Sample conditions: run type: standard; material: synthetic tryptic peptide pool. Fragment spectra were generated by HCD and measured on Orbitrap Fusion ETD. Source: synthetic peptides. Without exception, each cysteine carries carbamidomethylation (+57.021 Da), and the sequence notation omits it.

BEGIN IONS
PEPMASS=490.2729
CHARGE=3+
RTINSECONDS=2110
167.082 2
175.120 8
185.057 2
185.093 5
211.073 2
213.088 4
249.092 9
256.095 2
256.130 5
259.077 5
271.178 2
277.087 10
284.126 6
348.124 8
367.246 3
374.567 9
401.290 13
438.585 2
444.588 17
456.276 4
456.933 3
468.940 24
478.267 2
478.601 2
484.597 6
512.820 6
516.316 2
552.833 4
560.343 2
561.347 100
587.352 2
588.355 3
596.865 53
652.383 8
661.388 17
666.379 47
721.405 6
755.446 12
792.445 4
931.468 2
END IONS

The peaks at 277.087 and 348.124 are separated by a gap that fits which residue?
The gap amounts to 71.037; the matching residue is alanine (A) at residue mass 71.037.

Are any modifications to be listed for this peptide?
Yes, as follows: oxidation on M1.

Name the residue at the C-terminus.
Residue: arginine (R).

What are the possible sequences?
M(+15.99)EAPLRPAADILR (prob. 0.99)

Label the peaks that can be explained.
y(1) +R	175.120
y(3) +IL	401.290
y(4) +D	516.316
y(5) +A	587.352
y(7) +PA	755.446
y(8)++ +R	456.276
y(9)++ +L	512.820
y(10)++ +P	561.347
y(10)+++	374.567
y(11)++ +A	596.865
y(12)++ +E	661.388
b(2) +M(+15.99)E	277.087
b(3) +A	348.124
y(2)-NH3	271.178
y(10)-NH3++	552.833
y(11)-NH3++	588.355
y(12)-H2O++	652.383
b(2)-CH4SO	213.088
b(2)-H2O	259.077
b(3)-CH4SO	284.126
a(2)	249.092
precursor-CH4SO+++	468.940
precursor-NH3+++	484.597
internal-PLR	367.246